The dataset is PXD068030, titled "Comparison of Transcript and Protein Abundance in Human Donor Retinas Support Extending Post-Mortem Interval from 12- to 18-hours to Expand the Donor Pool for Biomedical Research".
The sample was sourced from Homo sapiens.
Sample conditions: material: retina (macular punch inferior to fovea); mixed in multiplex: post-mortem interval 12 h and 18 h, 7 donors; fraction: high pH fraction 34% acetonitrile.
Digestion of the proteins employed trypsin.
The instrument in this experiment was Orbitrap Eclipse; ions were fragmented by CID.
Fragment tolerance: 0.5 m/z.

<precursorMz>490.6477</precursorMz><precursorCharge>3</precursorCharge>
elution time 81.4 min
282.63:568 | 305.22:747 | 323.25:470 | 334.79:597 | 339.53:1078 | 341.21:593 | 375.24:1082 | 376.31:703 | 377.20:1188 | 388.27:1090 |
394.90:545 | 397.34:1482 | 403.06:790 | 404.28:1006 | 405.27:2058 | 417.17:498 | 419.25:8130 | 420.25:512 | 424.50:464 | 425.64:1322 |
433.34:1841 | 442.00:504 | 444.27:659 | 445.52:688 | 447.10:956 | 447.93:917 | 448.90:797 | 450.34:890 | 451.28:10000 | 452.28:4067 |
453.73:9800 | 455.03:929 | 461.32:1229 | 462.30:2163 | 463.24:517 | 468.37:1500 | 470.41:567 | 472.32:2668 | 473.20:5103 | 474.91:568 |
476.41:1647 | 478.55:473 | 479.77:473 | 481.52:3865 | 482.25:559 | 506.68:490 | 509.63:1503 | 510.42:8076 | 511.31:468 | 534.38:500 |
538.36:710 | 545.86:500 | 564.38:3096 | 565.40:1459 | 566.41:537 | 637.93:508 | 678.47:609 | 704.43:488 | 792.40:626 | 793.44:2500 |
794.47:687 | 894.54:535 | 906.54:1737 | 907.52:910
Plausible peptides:
- (tmtpro)-M(ox)ILDLLK(tmtpro) 0.80
- (tmtpro)-M(ox)LLDILK(tmtpro) 0.20
Labelled peaks for the first candidate: 451.28 is y1; 453.73 is b5++ or y5++; 564.38 is y2; 793.44 is b4; 433.34 is y1-H2O; 906.54 is b5; 907.52 is b5 13C; 794.47 is b4 13C; 678.47 is b3